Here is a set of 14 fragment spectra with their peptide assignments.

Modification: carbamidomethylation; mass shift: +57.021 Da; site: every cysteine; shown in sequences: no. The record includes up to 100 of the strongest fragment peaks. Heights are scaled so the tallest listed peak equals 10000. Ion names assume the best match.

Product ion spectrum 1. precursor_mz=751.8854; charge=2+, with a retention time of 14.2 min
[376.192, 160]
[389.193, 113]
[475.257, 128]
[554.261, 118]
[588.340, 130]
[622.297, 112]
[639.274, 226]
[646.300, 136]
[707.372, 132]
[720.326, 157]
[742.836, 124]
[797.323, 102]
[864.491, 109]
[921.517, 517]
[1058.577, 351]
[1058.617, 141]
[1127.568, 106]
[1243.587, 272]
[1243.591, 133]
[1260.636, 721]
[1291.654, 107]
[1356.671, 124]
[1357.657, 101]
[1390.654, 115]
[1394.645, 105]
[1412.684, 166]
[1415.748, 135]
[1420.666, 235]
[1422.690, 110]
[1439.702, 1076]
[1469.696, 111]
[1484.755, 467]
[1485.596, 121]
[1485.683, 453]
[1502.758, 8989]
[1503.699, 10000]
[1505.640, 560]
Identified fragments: 376.19 is y4+; 475.26 is y5+ +V; 588.34 is y6+ +L; 864.49 is y8+ +IY; 921.52 is y9+ +G; 1058.58 is y10+ +H; 1260.64 is y12+ +SD; 639.27 is b6+; 1127.57 is b10+; 1243.59 is y12-NH3+; 622.30 is y12-NH3++; 1502.76 is p+
Best hit: LESDHGIYLVGSGR - 0.90

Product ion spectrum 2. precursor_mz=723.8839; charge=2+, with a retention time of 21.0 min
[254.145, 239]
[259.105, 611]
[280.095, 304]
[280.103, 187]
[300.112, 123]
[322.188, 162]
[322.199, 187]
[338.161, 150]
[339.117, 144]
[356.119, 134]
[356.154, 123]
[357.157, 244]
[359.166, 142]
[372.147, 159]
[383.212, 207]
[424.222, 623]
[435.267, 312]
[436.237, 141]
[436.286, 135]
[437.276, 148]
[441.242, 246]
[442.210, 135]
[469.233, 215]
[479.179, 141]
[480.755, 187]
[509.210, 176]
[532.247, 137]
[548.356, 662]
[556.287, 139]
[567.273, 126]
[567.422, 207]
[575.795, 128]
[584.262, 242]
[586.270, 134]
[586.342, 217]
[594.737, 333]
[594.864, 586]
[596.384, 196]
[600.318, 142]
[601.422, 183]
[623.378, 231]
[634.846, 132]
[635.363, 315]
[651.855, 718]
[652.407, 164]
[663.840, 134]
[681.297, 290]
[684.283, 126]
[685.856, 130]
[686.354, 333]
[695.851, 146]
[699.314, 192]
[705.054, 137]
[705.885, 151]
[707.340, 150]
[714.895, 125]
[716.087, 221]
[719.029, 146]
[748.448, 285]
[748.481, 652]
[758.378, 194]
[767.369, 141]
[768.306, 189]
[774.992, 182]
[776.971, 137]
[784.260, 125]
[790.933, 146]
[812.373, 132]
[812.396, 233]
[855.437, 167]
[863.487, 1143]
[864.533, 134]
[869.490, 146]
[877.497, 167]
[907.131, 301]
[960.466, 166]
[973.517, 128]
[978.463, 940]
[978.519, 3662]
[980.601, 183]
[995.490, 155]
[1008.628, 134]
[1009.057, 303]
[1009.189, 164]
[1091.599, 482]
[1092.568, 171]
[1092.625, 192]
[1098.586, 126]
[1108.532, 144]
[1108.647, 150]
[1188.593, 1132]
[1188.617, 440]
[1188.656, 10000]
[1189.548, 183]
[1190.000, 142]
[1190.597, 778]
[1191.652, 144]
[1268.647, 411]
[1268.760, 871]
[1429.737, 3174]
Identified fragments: 322.19 is y2+ +FR; 435.27 is y3+ +L; 548.36 is y4+ +L; 748.48 is y6+ +LS; 863.49 is y7+ +D; 978.52 is y8+ +D; 1091.60 is y9+ +I; 1188.66 is y10+ +P; 651.86 is y11++ +N; 259.11 is b3+ +SGN; 356.15 is b4+ +P; 469.23 is b5+ +I; 584.26 is b6+ +D; 812.37 is b8+ +DL; 480.76 is y8-H2O++; 681.30 is b7-H2O+; 1108.53 is b11-NH3+; 441.24 is a5+
Best hit: SGNPIDDLSLLFR - 0.99

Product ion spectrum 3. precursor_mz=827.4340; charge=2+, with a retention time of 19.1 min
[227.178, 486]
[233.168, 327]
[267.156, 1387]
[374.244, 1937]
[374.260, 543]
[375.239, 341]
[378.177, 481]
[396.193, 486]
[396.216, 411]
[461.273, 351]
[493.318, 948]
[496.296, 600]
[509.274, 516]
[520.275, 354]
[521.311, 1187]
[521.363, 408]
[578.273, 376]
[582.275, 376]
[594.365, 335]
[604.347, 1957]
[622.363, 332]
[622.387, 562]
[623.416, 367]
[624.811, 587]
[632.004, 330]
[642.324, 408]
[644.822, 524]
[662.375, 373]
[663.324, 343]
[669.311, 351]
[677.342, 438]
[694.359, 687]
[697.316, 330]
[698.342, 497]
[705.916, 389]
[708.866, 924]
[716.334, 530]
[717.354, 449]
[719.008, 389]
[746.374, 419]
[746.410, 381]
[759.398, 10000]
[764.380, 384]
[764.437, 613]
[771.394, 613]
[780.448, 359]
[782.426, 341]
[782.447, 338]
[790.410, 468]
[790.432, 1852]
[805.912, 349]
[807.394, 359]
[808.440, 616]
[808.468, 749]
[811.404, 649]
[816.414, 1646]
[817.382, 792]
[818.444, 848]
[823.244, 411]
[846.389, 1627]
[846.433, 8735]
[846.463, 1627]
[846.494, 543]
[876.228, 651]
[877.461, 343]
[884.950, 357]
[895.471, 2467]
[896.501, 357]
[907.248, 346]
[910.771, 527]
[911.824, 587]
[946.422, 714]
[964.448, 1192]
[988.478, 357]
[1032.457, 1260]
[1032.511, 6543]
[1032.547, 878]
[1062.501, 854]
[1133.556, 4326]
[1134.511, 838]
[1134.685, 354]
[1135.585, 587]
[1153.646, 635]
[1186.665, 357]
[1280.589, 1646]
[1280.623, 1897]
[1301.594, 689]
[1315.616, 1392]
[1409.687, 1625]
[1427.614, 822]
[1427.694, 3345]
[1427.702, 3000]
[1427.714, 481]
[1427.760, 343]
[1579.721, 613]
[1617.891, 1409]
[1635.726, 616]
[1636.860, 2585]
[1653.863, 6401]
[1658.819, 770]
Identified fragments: 759.40 is y7+; 846.43 is y8+ +S; 1032.51 is y9+ +W; 1133.56 is y10+ +T; 1280.62 is y11+ +F; 1427.69 is y12+ +F; 227.18 is b2+ +II; 374.24 is b3+ +F; 521.31 is b4+ +F; 622.36 is b5+ +T; 808.44 is b6+ +W; 895.47 is b7+ +S; 1409.69 is y12-H2O+; 604.35 is b5-H2O+; 790.43 is b6-H2O+; 877.46 is b7-H2O+; 493.32 is a4+; 594.37 is a5+; 780.45 is a6+; 1653.86 is p+; 396.19 is FFT internal; 509.27 is IFFT internal
Best hit: IIFFTWSPETASVR - 0.90

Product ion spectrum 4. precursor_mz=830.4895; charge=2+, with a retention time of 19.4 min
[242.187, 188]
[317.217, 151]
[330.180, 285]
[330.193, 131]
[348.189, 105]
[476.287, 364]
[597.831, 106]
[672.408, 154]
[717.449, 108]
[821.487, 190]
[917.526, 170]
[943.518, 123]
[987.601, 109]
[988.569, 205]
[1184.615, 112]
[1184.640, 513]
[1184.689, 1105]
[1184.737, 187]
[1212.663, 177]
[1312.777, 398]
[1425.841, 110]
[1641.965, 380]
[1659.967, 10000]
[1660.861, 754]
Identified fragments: 317.22 is y3+ +LGK; 717.45 is y7+; 917.53 is y9+ +AE; 988.57 is y10+ +A; 1184.69 is y12+ +PV; 1312.78 is y13+ +K; 1425.84 is y14+ +L; 348.19 is b3+ +FSL; 476.29 is b4+ +K; 672.41 is b6+ +PV; 943.52 is b9+ +AAE; 330.18 is b3-H2O+; 1212.66 is b12-H2O+; 821.49 is p-H2O++; 1659.97 is p+
Best hit: FSLKPVAAELSSLLGK - 0.90

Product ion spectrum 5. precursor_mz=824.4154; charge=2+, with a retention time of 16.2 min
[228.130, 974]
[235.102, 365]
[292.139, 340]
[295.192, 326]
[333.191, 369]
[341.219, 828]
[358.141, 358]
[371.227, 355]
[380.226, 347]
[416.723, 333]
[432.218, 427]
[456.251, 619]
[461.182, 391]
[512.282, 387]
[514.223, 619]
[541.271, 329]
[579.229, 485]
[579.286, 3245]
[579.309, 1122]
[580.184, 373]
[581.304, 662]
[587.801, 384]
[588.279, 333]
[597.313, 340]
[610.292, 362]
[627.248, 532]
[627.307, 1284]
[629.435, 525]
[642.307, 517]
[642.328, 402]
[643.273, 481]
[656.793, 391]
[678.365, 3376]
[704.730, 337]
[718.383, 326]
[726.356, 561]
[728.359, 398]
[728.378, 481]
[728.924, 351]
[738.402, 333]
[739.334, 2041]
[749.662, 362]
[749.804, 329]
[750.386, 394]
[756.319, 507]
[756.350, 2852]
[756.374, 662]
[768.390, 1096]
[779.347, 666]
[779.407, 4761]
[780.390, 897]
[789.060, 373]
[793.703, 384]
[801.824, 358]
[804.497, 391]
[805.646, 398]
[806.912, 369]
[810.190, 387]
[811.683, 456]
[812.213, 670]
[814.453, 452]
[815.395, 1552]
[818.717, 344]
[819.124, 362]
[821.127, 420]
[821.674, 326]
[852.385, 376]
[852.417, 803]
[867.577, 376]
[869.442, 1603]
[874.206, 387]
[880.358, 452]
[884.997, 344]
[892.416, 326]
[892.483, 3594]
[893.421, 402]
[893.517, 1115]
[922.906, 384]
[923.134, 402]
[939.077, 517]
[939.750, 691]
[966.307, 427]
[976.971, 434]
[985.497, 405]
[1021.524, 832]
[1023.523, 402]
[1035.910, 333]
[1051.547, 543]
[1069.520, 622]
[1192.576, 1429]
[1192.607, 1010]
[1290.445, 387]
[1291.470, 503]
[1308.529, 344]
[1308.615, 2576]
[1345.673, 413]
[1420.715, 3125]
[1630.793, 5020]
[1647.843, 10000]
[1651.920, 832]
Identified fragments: 432.22 is y3+ +QER; 579.29 is y4+ +F; 678.37 is y5+ +V; 779.41 is y6+ +T; 892.48 is y7+ +I; 1021.52 is y8+ +E; 1192.61 is y10+ +GN; 1420.72 is y12+ +ID; 228.13 is b2+ +IN; 341.22 is b3+ +I; 456.25 is b4+ +D; 627.31 is b6+ +GN; 756.35 is b7+ +E; 869.44 is b8+ +I; 587.80 is y10-H2O++; 588.28 is y10-NH3++; 610.29 is b6-NH3+; 739.33 is b7-NH3+; 852.42 is b8-NH3+; 1051.55 is b10-H2O+; 728.36 is a7+
Best hit: INIDGNEITVFQER - 0.99

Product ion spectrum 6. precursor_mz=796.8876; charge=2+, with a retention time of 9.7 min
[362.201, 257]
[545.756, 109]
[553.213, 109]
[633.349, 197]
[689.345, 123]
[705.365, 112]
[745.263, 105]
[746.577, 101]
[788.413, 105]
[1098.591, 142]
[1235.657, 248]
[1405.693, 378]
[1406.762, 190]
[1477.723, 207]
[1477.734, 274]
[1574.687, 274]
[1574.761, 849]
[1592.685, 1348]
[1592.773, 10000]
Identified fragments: 362.20 is y4+; 633.35 is y7+ +GTI; 1098.59 is y12+; 1235.66 is y13+ +H; 1477.73 is y16+ +ANG; 1592.77 is p+
Best hit: DANGHGTHVAGTIGSAK - 0.90

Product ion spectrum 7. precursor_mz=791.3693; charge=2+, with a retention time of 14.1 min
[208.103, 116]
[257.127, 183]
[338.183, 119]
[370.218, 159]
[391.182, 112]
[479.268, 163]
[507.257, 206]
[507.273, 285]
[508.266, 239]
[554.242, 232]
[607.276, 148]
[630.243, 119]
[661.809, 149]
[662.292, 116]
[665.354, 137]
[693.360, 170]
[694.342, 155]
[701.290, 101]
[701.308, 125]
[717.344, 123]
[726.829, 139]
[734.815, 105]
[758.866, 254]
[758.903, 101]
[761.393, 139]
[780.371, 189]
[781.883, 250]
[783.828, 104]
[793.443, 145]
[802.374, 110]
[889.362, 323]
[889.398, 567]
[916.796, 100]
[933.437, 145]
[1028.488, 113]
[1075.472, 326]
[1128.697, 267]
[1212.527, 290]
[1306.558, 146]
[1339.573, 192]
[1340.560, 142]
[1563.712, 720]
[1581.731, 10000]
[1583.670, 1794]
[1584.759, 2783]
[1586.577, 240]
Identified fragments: 391.18 is y3+ +DEK; 554.24 is y4+ +Y; 701.31 is y5+ +F; 802.37 is y6+ +T; 889.40 is y7+ +S; 1075.47 is y8+ +W; 1212.53 is y9+ +H; 734.82 is y11++ +QQ; 507.27 is b4+; 693.36 is b5+ +W; 780.37 is b6+ +S; 1028.49 is b8+ +TF; 662.29 is y10-NH3++; 479.27 is a4+; 665.35 is a5+; 1581.73 is p+
Best hit: LQQHWSTFYDEK - 0.90

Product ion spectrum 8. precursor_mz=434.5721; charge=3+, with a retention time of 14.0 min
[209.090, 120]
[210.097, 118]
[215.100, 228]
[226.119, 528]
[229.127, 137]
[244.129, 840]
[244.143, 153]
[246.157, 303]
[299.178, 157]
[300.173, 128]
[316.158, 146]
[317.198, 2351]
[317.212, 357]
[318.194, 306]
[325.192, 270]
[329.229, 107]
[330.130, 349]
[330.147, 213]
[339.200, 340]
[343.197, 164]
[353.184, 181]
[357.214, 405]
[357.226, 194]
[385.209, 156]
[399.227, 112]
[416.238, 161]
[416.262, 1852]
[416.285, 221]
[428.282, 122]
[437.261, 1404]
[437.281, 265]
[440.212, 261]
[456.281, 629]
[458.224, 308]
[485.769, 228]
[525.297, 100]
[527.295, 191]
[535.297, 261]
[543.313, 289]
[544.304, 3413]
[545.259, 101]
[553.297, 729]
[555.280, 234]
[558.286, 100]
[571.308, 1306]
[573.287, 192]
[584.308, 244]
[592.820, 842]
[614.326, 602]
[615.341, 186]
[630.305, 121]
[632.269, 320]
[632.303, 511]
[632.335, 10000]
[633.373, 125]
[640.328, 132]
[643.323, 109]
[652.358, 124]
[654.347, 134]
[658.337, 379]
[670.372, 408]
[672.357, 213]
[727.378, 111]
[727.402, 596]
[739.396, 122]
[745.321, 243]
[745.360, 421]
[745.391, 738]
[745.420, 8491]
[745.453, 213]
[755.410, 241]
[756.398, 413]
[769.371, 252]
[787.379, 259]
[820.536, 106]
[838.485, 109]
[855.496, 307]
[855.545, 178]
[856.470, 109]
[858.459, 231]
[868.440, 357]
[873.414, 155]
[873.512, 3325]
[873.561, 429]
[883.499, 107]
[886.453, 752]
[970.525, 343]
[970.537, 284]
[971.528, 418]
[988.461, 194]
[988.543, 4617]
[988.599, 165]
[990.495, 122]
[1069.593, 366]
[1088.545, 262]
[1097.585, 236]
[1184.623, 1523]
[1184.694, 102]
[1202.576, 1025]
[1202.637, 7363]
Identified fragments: 246.16 is y2+ +AR; 317.20 is y3+ +A; 416.26 is y4+ +V; 632.34 is y6+ +SE; 745.42 is y7+ +L; 873.51 is y8+ +K; 437.26 is y8++; 988.54 is y9+ +D; 544.30 is y10++ +V; 1202.64 is y11+ +D; 215.10 is b2+ +VD; 670.37 is b6+; 886.45 is b8+ +SE; 229.13 is y2-NH3+; 527.30 is y5-H2O+; 614.33 is y6-H2O+; 727.40 is y7-H2O+; 855.50 is y8-H2O+; 970.54 is y9-H2O+; 971.53 is y9-NH3+; 485.77 is y9-H2O++; 1069.59 is y10-H2O+; 535.30 is y10-H2O++; 1184.62 is y11-H2O+; 592.82 is y11-H2O++; 652.36 is b6-H2O+; 739.40 is b7-H2O+; 868.44 is b8-H2O+; 858.46 is a8+; 244.13 is DK internal; 330.13 is DVD internal; 343.20 is VDK internal; 357.21 is DKL internal; 456.28 is VDKL internal; 458.22 is DVDK internal
Best hit: VDVDKLSEVAAR - 0.99

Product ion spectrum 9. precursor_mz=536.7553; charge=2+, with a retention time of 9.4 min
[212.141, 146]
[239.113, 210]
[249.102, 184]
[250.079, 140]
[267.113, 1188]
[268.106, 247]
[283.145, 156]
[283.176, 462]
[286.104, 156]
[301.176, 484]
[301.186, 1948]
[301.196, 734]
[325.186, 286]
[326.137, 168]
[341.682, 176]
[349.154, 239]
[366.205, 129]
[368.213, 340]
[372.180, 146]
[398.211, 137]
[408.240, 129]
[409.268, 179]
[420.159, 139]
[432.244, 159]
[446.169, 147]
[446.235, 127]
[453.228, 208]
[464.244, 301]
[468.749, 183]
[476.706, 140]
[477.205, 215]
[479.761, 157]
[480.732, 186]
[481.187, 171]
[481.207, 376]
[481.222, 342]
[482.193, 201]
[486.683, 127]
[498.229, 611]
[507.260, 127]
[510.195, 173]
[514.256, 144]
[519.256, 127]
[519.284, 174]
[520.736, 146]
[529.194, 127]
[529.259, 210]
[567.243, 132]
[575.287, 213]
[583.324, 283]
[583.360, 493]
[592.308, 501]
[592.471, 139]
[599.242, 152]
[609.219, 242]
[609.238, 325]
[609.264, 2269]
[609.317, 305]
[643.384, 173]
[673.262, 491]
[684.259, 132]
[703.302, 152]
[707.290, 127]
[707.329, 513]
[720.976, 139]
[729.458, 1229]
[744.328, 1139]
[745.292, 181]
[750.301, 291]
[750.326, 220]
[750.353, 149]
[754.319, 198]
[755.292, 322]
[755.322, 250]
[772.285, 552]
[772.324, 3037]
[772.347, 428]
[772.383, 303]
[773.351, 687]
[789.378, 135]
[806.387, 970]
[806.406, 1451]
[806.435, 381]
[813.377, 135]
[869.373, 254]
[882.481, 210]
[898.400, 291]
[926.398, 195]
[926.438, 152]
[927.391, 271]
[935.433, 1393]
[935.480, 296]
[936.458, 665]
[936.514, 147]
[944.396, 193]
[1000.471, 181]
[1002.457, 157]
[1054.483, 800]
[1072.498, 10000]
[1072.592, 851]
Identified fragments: 301.19 is y3+ +PGK; 464.24 is y4+ +Y; 592.31 is y5+ +Q; 707.33 is y6+ +D; 806.41 is y7+ +V; 935.43 is y8+ +E; 267.11 is b2+ +HE; 481.21 is b4+ +VD; 609.26 is b5+ +Q; 772.32 is b6+ +Y; 869.37 is b7+ +P; 926.40 is b8+ +G; 283.18 is y3-H2O+; 446.24 is y4-H2O+; 575.29 is y5-NH3+; 789.38 is y7-NH3+; 249.10 is b2-H2O+; 754.32 is b6-H2O+; 755.29 is b6-NH3+; 239.11 is a2+; 744.33 is a6+; 898.40 is a8+; 1072.50 is p+
Best hit: HEVDQYPGK - 0.99

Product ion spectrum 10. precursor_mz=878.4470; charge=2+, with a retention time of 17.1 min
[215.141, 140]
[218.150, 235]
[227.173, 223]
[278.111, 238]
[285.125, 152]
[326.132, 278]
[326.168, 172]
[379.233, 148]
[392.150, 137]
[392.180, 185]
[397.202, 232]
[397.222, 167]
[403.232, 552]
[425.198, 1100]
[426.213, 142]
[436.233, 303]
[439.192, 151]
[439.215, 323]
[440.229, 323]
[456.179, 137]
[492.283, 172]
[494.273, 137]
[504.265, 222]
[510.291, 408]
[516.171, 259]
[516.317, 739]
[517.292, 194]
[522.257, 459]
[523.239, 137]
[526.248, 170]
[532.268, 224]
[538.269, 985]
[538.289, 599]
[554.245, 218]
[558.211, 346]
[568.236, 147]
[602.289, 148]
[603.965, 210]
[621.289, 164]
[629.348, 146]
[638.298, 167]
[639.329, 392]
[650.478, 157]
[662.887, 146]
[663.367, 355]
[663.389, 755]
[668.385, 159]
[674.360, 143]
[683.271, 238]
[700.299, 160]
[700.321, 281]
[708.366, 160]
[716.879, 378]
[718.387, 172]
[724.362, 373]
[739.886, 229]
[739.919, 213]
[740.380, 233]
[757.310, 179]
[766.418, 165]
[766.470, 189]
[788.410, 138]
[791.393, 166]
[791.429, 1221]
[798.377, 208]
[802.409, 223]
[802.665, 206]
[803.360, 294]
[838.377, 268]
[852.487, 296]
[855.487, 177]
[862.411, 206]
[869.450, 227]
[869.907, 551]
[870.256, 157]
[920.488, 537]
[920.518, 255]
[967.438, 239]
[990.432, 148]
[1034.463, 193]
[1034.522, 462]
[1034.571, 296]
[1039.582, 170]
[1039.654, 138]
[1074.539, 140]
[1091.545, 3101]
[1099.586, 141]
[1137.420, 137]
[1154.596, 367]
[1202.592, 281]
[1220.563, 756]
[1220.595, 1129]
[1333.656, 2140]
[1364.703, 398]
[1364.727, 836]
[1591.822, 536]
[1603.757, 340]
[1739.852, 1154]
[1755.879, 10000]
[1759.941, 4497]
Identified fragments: 403.23 is y3+ +QQK; 516.32 is y4+ +L; 766.47 is y6+ +HL; 1039.58 is y8+ +WS; 1154.60 is y9+ +D; 1364.73 is y11+ +PL; 739.89 is y12++ +N; 278.11 is b2+ +YN; 392.15 is b3+ +N; 602.29 is b5+ +PL; 990.43 is b8+ +DWS; 674.36 is y11-NH3++; 788.41 is y13-NH3++; 700.30 is b6-NH3+; 869.45 is p-H2O++; 1755.88 is p+
Best hit: YNNPLDWSHLLQQK - 0.90

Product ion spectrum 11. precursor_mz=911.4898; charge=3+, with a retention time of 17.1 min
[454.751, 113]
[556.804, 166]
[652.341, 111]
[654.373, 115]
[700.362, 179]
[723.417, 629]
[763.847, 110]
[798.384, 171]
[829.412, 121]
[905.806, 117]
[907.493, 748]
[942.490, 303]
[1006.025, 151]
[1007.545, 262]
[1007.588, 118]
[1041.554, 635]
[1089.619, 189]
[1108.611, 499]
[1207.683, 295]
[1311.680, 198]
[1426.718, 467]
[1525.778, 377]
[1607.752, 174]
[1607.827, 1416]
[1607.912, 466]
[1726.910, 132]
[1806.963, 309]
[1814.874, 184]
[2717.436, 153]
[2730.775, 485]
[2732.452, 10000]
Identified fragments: 723.42 is y7+; 454.75 is y9++ +NA; 1007.55 is y10+ +V; 1108.61 is y11+ +T; 1207.68 is y12+ +V; 700.36 is b6+; 829.41 is b7+ +E; 942.49 is b8+ +L; 1041.55 is b9+ +V; 556.80 is b10++ +A; 1311.68 is b12+ +QA; 1426.72 is b13+ +D; 1525.78 is b14+ +V; 1607.83 is b15-NH3+; 1806.96 is b17-H2O+; 905.81 is p-NH3+++; 2732.45 is p+
Best hit: RVDTVEELVAQADVVTVNAPLHAGTK - 0.90

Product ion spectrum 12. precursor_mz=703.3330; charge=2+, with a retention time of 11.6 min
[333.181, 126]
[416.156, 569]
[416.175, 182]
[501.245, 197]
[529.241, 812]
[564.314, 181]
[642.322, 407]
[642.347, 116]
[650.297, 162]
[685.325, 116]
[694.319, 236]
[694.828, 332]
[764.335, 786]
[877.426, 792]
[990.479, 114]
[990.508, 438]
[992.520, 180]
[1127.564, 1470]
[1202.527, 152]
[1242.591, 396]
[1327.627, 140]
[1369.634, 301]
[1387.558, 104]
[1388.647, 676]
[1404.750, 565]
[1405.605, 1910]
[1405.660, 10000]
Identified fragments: 650.30 is y6+; 764.34 is y7+ +N; 877.43 is y8+ +I; 990.51 is y9+ +L; 1127.56 is y10+ +H; 1242.59 is y11+ +D; 416.16 is b3+ +YDH; 529.24 is b4+ +L; 642.32 is b5+ +I; 1202.53 is b10+; 501.25 is a4+; 694.32 is p-H2O++; 1405.66 is p+
Best hit: YDHLINTSEEGK - 0.99

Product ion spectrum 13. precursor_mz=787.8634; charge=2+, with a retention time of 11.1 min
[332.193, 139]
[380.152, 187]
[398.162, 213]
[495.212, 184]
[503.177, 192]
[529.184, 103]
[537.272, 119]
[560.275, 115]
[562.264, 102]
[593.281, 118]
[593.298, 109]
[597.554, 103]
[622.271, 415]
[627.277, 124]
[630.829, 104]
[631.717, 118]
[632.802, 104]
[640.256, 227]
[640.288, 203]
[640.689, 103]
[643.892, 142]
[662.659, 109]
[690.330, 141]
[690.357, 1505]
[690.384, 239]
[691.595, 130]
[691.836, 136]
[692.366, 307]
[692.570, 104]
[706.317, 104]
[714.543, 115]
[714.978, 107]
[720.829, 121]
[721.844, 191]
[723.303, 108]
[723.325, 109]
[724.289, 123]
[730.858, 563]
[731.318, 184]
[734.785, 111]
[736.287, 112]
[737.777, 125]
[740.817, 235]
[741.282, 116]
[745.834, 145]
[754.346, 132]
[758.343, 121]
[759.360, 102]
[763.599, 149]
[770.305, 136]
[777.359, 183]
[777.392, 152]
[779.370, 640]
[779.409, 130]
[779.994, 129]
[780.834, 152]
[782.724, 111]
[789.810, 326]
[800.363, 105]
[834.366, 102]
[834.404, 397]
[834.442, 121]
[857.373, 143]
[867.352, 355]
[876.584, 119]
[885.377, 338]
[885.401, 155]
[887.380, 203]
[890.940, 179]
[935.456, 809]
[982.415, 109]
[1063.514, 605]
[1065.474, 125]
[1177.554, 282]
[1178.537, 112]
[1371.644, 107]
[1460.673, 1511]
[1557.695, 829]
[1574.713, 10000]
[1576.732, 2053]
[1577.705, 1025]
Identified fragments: 332.19 is y3+ +QGK; 593.30 is y6+ +GGF; 690.36 is y7+ +P; 777.39 is y8+ +S; 834.40 is y9+ +G; 935.46 is y10+ +T; 1063.51 is y11+ +Q; 1177.55 is y12+ +N; 1460.67 is y15+ +PGE; 759.36 is y16++ +G; 398.16 is b5+; 640.26 is b7+ +NQ; 885.38 is b10+ +TGS; 982.42 is b11+ +P; 721.84 is y15-H2O++; 380.15 is b5-H2O+; 723.30 is b8-H2O+; 724.29 is b8-NH3+; 867.35 is b10-H2O+; 857.37 is a10+; 1574.71 is p+
Best hit: GGPGENQTGSPGGFQGK - 0.99

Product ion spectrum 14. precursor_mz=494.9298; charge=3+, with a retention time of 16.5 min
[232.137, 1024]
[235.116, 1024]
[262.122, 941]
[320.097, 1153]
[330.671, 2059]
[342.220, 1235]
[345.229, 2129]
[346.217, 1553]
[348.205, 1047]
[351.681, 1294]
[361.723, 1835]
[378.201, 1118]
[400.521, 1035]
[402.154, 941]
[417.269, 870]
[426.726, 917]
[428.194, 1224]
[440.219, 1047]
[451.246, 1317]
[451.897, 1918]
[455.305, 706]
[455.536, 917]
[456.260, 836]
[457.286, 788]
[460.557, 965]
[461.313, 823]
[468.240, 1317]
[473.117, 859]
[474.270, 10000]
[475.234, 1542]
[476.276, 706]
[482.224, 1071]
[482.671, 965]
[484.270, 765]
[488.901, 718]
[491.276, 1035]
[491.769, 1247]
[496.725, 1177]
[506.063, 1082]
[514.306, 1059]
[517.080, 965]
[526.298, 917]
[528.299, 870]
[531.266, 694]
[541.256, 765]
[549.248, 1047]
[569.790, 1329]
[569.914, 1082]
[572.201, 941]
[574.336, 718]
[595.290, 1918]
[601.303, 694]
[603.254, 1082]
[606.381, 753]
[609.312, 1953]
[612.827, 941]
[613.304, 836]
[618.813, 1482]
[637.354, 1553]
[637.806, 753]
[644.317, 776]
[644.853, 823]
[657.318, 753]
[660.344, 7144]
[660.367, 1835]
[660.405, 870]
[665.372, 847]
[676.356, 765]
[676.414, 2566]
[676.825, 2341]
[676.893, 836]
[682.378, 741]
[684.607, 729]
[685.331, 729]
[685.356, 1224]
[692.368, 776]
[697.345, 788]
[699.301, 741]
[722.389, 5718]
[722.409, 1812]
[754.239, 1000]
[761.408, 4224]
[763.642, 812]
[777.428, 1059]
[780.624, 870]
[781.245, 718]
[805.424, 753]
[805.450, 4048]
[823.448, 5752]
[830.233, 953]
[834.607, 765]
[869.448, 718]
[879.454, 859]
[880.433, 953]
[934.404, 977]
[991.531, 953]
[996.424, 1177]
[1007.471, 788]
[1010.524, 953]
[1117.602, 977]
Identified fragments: 232.14 is y2+ +GR; 345.23 is y3+ +L; 474.27 is y4+ +E; 660.34 is y5+ +W; 330.67 is y5++; 761.41 is y6+ +T; 685.36 is y12++; 348.21 is b3+ +IPH; 665.37 is b6+ +IGF; 722.39 is b7+ +G; 823.45 is b8+ +T; 569.79 is b10++ +WE; 456.26 is y4-H2O+; 676.36 is y12-H2O++; 805.42 is b8-H2O+; 991.53 is b9-H2O+; 609.31 is PHIGFG internal
Best hit: IPHIGFGTWELGR - 0.99

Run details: Digestion was done with trypsin. Instrument: autoflex, CID.